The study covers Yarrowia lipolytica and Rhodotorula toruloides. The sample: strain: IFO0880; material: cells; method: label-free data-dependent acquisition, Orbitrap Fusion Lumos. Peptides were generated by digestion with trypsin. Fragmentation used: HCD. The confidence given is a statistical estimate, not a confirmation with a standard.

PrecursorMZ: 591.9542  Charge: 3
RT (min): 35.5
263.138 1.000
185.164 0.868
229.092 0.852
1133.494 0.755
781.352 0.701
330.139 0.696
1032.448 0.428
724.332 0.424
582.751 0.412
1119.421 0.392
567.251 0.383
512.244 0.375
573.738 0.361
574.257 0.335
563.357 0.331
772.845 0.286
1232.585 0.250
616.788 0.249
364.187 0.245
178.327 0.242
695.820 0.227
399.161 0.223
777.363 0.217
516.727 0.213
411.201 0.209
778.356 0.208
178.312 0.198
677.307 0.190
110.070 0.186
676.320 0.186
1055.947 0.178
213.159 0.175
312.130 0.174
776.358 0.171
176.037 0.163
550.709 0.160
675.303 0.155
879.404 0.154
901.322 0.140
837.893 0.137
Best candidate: VLNGGTVTGESDQHFGR
Estimated confidence: high, 90%
Modifications: none | Calculated mass: 1772.8442 Da | Error: -1.9 ppm | Share of listed intensity explained: 50% | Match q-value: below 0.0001 | Observed mass: 1772.841 Da
Explained peaks:
110.070  immonium H
185.164  a2
213.159  b2
229.092  internal NGG
330.139  internal NGGT
516.727  y9++
567.251  y10++
616.788  y11++
695.820  y13++
724.332  y14++
772.845  y15-NH3++
781.352  y15++
837.893  y16++
1032.448  y9
1133.494  y10